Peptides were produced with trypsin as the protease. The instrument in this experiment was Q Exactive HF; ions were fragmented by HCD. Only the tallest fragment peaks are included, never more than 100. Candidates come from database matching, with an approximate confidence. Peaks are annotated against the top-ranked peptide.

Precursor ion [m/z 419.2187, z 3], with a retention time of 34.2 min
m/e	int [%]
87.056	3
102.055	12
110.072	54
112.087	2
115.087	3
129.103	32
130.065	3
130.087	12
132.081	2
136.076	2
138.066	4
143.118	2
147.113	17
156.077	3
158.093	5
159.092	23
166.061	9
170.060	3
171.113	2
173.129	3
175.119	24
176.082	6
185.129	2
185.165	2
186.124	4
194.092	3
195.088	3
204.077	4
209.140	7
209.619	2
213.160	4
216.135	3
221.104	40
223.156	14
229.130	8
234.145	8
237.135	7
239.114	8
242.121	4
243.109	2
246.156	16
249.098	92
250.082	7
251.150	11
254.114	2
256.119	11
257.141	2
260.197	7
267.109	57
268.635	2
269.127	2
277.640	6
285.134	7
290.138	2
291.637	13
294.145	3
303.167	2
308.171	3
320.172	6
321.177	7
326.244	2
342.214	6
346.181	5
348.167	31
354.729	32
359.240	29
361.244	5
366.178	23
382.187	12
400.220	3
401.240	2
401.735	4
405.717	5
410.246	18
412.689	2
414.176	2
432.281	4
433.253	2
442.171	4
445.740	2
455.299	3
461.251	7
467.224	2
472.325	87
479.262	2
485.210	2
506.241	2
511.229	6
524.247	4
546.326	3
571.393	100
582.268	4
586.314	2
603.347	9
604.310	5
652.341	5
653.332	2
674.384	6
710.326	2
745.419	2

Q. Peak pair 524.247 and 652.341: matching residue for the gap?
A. The interval measures 128.094 and matches lysine (K), residue mass 128.095.

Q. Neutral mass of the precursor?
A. 1254.634 Da, obtained as 3 × (m/z − 1.00728).

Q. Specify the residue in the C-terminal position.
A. Lysine (K).

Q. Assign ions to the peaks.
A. imm H (110.072); y1-H2O (129.103); y1-NH3 (130.087); y1 (147.113); imm W (159.092); y4^2 (209.619); y2-H2O (216.135); a2 (223.156); y2 (234.145); b2 (251.150); y5-NH3^2 (294.145); y3-H2O (303.167); y3 (321.177); b3-H2O (348.167); b3 (366.178); y4-H2O (400.220); y8^2 (445.740); b4 (467.224); b5-H2O (506.241); b5 (524.247); y5 (604.310); b6 (652.341)

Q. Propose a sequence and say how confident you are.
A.
1) HIDTGKWPSSK	confident
Further peaks fit a co-eluting peptide: PFHEAAGNATLK, charge 3, m/z 419.22; its peaks: y2 (260.197); y3 (361.244); b3 (382.187); y4 (432.281); b4 (511.229); y5 (546.326); b5 (582.268); y6 (603.347); y7 (674.384); b7 (710.326); y8 (745.419)